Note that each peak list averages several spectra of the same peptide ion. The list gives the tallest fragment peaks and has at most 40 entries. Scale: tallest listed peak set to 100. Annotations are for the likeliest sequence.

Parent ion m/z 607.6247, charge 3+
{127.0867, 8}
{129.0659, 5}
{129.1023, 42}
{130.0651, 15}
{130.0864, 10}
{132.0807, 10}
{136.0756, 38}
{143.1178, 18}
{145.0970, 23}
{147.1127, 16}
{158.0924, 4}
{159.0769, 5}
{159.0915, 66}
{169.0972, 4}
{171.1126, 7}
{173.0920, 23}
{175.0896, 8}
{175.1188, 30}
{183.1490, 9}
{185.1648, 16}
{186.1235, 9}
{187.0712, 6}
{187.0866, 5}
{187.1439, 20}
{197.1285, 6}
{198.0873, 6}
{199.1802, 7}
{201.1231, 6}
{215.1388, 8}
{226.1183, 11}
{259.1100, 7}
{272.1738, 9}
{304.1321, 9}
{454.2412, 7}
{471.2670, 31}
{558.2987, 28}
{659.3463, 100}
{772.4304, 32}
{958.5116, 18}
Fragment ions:
175.1188,y(1) +R
471.2670,y(4) +PQA
558.2987,y(5) +S
659.3463,y(6) +T
772.4304,y(7) +I
958.5116,y(8) +W
173.0920,b(2) +TA
304.1321,b(3) +M
158.0924,y(1)-17
454.2412,y(4)-17
145.0970,a(2)
159.0769,internal-AS
187.0712,internal-GE
187.1439,internal-IT-28
197.1285,internal-IT-18
215.1388,internal-IT
226.1183,internal-PQ
159.0915,W immonium
Hits:
  TAMASGESQWITSPQAR - confident
Modifications: none; Theoretical neutral mass: 1819.8523 Da; Explained intensity: 63%; Bonds covered: 8 of 16; Residues whose order the peaks leave open: T1-A2, A4-Q9, P14-A16

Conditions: The biological material was derived from Escherichia coli. Method used for fragmentation: HCD.